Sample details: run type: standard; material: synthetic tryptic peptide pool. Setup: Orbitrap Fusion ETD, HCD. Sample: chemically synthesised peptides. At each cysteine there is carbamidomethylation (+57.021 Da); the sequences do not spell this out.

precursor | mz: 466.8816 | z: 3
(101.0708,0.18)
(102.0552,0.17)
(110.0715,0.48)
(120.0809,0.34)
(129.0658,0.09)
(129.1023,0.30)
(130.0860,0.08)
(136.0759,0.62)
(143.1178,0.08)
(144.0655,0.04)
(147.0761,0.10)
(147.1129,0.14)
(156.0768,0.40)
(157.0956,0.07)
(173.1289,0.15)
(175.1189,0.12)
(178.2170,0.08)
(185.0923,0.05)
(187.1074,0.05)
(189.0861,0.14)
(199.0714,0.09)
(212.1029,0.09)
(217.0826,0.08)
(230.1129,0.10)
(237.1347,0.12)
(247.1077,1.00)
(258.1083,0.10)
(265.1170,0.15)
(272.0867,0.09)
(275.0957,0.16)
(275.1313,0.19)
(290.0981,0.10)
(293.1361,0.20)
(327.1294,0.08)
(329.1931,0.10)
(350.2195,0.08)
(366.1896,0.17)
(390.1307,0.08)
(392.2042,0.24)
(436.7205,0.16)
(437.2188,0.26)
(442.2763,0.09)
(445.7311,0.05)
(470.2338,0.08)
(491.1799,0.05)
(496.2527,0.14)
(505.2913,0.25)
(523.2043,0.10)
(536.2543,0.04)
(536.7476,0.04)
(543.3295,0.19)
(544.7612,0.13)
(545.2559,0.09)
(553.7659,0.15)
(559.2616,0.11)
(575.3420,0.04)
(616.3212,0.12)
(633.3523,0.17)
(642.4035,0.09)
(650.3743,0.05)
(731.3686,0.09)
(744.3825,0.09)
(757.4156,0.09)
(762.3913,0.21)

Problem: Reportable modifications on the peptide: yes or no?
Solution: No, none.

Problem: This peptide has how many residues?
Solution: The peptide has 11 residues.

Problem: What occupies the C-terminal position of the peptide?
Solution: Histidine, i.e. H.

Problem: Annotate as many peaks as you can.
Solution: y1 (156.0768), y2 (293.1361), y3 (392.2042), y4 (505.2913), y5 (633.3523), y6 (762.3913), y7++ (445.7311), y8++ (496.2527), y9++ (553.7659), y5-NH3 (616.3212), y6-H2O (744.3825), y7-H2O++ (436.7205), y7-NH3++ (437.2188), y9-H2O++ (544.7612), y9-NH3++ (545.2559), b3-H2O (390.1307), b4-H2O (491.1799), a1 (102.0552), a2 (265.1170), DT-CO internal (189.0861), DT-H2O internal (199.0714), TQ-H2O internal (212.1029), DT internal (217.0826), TQ internal (230.1129), VH internal (237.1347), QE internal (258.1083), LVH internal (350.2195), immonium Q (101.0708), immonium H (110.0715), immonium Y (136.0759)

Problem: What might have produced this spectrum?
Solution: EYDTQEQLVHH
Conf.: 0.99
Next best: none in contention

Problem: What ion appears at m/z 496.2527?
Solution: The signal at m/z 496.2527 corresponds to y8++, namely the last 8 residues (TQEQLVHH), charge 2+.

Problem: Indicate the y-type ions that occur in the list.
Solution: y1, y2, y3, y4, y5, y6, y7, y8 and y9.